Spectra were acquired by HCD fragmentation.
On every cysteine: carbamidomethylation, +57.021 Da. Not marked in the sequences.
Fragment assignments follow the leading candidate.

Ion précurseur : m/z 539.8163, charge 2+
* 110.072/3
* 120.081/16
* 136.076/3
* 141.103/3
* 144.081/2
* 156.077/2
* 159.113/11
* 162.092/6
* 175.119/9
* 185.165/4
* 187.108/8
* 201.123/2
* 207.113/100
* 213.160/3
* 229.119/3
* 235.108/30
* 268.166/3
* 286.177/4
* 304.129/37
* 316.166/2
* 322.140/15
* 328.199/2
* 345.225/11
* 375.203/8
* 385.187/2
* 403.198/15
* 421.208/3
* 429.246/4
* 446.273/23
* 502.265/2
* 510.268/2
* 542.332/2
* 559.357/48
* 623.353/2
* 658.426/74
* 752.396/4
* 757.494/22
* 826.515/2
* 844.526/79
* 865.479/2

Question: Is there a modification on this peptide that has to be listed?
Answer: No, nothing to report.

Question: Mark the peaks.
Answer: 175.119 y1 | 345.225 y3 | 446.273 y4 | 559.357 y5 | 658.426 y6 | 757.494 y7 | 844.526 y8 | 235.108 b2 | 322.140 b3 | 421.208 b4 | 328.199 y3-NH3 | 429.246 y4-NH3 | 542.332 y5-NH3 | 826.515 y8-H2O | 304.129 b3-H2O | 403.198 b4-H2O | 502.265 b5-H2O | 207.113 a2 | 159.113 internal SV-CO | 185.165 internal VI-CO | 187.108 internal SV | 213.160 internal VI | 268.166 internal SVV-H2O | 286.177 internal SVV | 120.081 imm. F

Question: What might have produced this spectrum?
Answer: SFSVVITGLR (0.99)

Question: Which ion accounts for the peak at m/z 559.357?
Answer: Peak at m/z 559.357, assigned y5: the last 5 residues (ITGLR), charge 1+.

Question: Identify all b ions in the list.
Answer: b2, b3 and b4.